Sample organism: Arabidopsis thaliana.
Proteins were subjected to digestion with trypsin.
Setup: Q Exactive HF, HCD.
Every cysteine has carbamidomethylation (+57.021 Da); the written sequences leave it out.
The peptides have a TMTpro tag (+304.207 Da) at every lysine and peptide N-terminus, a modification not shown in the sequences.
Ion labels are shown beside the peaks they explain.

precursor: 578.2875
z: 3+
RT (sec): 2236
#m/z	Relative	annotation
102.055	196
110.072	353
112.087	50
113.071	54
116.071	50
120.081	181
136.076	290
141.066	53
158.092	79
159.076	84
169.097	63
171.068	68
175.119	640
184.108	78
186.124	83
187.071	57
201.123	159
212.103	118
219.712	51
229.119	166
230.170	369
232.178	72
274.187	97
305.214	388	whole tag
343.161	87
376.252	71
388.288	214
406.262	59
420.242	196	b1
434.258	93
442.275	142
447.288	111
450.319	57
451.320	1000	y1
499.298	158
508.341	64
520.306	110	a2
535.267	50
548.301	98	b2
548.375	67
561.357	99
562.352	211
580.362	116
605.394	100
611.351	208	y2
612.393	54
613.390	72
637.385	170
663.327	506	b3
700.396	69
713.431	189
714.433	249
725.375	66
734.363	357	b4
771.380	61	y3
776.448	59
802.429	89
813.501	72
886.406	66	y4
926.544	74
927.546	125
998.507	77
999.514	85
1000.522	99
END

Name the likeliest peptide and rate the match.
- DQDAIDCCK - 0.99

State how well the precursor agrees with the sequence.
The m/z should be 578.2878 in theory, so the error is -0.6 ppm.